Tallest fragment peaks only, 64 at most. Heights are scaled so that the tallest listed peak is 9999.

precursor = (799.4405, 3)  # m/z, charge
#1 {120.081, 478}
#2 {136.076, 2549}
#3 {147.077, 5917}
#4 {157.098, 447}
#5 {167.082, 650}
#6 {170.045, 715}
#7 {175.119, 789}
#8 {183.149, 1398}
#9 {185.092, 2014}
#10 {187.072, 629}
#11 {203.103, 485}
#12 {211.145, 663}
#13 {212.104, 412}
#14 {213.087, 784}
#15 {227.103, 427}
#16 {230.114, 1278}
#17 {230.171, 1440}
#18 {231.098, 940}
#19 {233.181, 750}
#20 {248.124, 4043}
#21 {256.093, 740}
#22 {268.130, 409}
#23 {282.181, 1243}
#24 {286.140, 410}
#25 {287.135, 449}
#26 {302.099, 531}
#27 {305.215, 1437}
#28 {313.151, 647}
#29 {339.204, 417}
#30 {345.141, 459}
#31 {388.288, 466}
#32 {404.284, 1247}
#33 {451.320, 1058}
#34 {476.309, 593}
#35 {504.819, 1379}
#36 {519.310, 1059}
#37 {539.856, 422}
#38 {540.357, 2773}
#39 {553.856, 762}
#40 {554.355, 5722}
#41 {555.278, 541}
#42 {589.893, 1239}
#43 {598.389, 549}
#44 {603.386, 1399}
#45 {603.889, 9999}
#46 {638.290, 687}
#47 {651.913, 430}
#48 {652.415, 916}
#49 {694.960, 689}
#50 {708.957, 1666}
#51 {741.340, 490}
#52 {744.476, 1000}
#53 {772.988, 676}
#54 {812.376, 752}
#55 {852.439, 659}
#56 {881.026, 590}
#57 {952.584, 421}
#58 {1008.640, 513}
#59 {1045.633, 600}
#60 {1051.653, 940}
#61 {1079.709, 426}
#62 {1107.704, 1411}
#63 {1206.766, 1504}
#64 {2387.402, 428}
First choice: [+304.2071]-VDK[+304.2071]GVVPLAGTDGETTTQ - very strong
Mods: a TMTpro tag on the N-terminus and a TMTpro tag on K3
Calculated mass: 2395.3092 Da
Precursor mass error: -4.0 ppm
Share of listed intensity explained: 66%
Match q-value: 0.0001
Precursor neutral mass: 2395.300 Da
Peptide ends: one end was not made by the enzyme
Stretches of unproven order: T11-D12, G13-T16
Peak labels:
603.889,b6²⁺
147.077,y1
554.355,b5²⁺
248.124,y2
185.092,internal TT-H2O
708.957,b8²⁺
1206.766,b6
305.215,cleaved tag
1107.704,b5
183.149,internal PL-CO
504.819,b4²⁺
230.114,y2-H2O
404.284,b1
282.181,internal PLA
519.310,b2
744.476,b9²⁺
231.098,y2-NH3
652.415,b7²⁺
772.988,b10²⁺
211.145,internal PL
187.072,internal GE
476.309,b3²⁺
881.026,b12²⁺
555.278,internal PLAGTD
302.099,internal DGE
1008.640,b4
203.103,internal TT
345.141,internal AGTD
157.098,internal GV
1079.709,a5
339.204,internal PLAG

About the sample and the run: The sample under study is from Homo sapiens. Sample details: strain: LNCaP; material: nuclear lysate. The proteins underwent trypsin digestion. Spectra were recorded on Orbitrap Exploris 480 using HCD fragmentation.